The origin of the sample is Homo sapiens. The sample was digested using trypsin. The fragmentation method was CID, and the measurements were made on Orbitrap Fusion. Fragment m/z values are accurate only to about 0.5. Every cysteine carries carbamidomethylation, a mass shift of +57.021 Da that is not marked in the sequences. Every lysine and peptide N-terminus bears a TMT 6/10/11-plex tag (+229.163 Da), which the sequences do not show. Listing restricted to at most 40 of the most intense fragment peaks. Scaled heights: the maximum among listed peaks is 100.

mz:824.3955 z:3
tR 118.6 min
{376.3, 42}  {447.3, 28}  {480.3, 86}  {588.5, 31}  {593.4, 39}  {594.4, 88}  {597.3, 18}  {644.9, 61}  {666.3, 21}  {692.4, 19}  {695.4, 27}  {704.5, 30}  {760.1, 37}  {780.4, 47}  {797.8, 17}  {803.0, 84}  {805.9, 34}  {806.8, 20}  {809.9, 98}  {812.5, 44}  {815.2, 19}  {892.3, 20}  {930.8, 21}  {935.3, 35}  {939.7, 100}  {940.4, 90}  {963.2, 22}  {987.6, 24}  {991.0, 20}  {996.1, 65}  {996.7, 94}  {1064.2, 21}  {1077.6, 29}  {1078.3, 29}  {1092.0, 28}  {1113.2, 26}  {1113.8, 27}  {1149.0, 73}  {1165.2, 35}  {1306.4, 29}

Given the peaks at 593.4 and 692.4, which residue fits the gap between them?
The step is 99.0; valine (V) has residue mass 99.1 and matches it.

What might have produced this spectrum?
CSNWDAETLTEDQVIYAAR
Confidence: very high

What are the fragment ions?
* 939.7 = b_14^2
* 996.7 = b_15^2
* 480.3 = y_4
* 1149.0 = b_18^2
* 593.4 = y_5
* 935.3 = y_8
* 1165.2 = y_10
* 704.5 = b_10^2
* 1078.3 = b_16^2
* 1306.4 = b_9
* 1113.8 = b_17^2
* 695.4 = b_10-H2O^2
* 987.6 = b_15-H2O^2
* 963.2 = b_6
* 930.8 = b_14-H2O^2
* 1064.2 = y_9 or a_7
* 892.3 = b_5
* 692.4 = y_6
* 597.3 = b_8^2

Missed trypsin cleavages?
Missed cleavages: none.

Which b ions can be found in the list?
b5, b6, b8, b9, b10, b14, b15, b16, b17 and b18.

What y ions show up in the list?
y4, y5, y6, y8 and y10.